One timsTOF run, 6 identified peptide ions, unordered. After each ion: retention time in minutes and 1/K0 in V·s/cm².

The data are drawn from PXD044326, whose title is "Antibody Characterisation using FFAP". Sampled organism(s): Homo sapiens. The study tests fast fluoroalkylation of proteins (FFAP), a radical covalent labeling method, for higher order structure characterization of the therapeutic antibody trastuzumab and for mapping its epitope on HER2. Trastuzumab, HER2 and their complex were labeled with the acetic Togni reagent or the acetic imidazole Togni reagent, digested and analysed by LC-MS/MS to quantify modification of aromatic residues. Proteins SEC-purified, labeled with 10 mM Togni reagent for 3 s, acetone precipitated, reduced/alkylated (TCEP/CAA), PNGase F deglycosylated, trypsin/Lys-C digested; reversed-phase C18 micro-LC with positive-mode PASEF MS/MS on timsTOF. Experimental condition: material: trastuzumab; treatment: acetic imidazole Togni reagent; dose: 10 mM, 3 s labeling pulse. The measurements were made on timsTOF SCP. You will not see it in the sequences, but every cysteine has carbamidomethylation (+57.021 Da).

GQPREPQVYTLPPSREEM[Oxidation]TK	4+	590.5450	24.5	0.683
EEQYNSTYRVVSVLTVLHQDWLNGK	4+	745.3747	47.2	0.973
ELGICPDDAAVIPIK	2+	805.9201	37.6	1.047
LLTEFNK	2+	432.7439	24.1	0.799
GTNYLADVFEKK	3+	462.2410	33.8	0.774
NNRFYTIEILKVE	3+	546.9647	37.2	0.832